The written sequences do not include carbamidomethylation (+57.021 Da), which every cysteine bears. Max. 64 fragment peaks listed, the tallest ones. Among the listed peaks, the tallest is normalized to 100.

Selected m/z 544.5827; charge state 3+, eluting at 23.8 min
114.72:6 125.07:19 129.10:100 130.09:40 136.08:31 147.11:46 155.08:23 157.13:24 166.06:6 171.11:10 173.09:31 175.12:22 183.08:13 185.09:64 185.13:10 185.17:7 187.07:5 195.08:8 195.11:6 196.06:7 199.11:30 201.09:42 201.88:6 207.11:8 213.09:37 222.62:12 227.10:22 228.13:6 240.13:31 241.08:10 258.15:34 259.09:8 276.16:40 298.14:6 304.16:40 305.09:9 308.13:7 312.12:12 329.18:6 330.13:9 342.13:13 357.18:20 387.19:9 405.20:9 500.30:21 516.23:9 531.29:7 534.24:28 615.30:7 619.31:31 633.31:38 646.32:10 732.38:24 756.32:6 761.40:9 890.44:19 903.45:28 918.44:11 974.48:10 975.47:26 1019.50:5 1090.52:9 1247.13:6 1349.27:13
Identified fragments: 147.11: y1 +K; 276.16: y2 +E; 405.20: y3 +E; 534.24: y4 +E; 633.31: y5 +V; 761.40: y6 +K; 890.44: y7 +E; 1019.50: y8 +E; 1090.52: y9 +A; 213.09: b2 +DP; 342.13: b3 +E; 129.10: y1-H2O; 130.09: y1-NH3; 258.15: y2-H2O; 387.19: y3-H2O; 516.23: y4-H2O; 615.30: y5-H2O; 195.08: b2-H2O; 185.09: a2; 298.14: PEA internal; 312.12: EAE-H2O internal; 330.13: EAE internal
Peptide candidates:
1. DPEAEAEEKVEEEK | high
Mods: none
Elemental formula: C67H106N16O31
Intensity explained: 45%
Backbone bonds with an ion: 11 of 13
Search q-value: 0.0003
Protein match: Small ribosomal subunit protein uS2 (RPS0, A0A8S8ZKC6)
Protein positions: 209-222
Organism: Sordaria macrospora
Neutral mass: 1630.726 Da

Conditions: The sample was prepared from Sordaria macrospora. The study compares the proteomes of wild-type Sordaria macrospora sexual spores (ascospores) and vegetative mycelium to understand spore stress resistance. Three biological replicates per stage were analysed by label-free quantitative LC-MS after gel fractionation of each sample. Sample details: genotype: wild type; medium: SWG medium. Proteolysis: trypsin. Spectra from Q Exactive HF, fragmentation method HCD.